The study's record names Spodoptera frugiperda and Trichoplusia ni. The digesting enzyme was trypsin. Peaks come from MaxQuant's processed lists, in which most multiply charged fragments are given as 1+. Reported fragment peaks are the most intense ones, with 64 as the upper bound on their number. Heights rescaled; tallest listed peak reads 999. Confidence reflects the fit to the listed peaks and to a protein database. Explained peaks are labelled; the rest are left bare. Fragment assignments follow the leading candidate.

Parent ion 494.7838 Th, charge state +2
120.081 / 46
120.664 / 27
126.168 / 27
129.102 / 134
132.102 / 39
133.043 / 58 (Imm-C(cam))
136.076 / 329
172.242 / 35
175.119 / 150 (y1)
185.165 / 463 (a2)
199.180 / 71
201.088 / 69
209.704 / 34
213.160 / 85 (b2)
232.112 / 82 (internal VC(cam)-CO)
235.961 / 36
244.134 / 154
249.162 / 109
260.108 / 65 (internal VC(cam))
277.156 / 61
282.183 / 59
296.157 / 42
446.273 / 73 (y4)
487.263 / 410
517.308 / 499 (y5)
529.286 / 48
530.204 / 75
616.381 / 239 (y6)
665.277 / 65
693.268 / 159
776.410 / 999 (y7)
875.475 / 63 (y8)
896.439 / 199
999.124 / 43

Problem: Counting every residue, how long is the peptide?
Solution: It contains 9 residues.

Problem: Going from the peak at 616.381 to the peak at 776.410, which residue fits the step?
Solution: Difference 160.029, in line with cysteine (C) with carbamidomethylation (residue mass 160.031).

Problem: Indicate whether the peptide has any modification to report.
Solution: Yes, it has carbamidomethylation on C3.

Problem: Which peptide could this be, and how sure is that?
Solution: LVC(cam)VATVAR
Estimated probability: 99%